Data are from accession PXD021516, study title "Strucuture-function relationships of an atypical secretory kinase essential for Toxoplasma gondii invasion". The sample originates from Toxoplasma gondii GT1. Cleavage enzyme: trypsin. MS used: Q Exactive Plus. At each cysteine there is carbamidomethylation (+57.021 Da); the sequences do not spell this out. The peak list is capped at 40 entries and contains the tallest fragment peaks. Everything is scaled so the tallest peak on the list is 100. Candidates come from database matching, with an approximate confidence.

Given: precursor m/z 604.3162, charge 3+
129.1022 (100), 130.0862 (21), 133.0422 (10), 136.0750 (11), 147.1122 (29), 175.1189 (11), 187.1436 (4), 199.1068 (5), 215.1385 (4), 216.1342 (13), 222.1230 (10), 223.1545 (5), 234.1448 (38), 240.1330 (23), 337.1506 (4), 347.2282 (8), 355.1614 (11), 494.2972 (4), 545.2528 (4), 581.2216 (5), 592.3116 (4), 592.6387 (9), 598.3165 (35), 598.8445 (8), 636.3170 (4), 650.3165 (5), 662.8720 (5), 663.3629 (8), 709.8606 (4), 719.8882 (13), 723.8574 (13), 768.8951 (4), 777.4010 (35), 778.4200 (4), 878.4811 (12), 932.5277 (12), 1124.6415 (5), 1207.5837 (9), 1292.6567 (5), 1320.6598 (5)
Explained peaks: y1-H2O = 129.1022; y1-NH3 = 130.0862; immonium Y = 136.0750; y1 = 147.1122; y2-H2O = 216.1342; y2 = 234.1448; b2-H2O = 240.1330; y3 = 347.2282; b3-H2O = 355.1614; y4 = 494.2972; b9-H2O^2 = 545.2528; precursor-H2O^3 = 598.3165; b11-H2O^2 = 650.3165; y11^2 = 662.8720; y12^2 = 719.8882; b12-H2O^2 = 723.8574; y13-NH3^2 = 768.8951; y13^2 = 777.4010; y9 = 1124.6415
Interpretation: EKDNEATYRPIFISK
How sure: confident
Also possible: none found
Theoretical neutral mass: 1809.9261 Da; Mass error: +0.4 ppm; Share of listed intensity explained: 73%; Bond coverage: 8 of 14; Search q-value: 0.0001; Precursor neutral mass: 1809.927 Da